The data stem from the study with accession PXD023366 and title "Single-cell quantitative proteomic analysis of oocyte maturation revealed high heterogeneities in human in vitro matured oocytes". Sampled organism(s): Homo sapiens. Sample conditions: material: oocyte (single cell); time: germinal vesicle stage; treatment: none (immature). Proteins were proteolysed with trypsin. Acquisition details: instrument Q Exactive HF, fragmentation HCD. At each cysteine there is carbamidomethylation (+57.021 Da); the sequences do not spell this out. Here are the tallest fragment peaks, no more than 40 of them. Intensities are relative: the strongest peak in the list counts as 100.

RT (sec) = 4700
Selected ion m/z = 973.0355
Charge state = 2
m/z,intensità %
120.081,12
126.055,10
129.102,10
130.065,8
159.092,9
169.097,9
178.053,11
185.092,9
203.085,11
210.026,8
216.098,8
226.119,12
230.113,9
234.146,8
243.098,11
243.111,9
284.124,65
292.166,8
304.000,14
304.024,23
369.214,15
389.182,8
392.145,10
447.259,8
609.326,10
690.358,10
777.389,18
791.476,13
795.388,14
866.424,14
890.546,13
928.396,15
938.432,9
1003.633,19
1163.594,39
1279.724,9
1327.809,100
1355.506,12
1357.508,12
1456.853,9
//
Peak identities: [(791.476, "y6"), (890.546, "y7 +V"), (1003.633, "y8 +L"), (1327.809, "y11 +PQV"), (1456.853, "y12 +E"), (203.085, "b2 +MA"), (216.098, "ASG internal"), (230.113, "AAS internal")]
Peptide call: MAASGAEPQVLVQYLVLR [90%]
Modifications: none; Chemical formula: C87H145N23O25S; Matched intensity: 29%; Cleavages seen: 6 of 17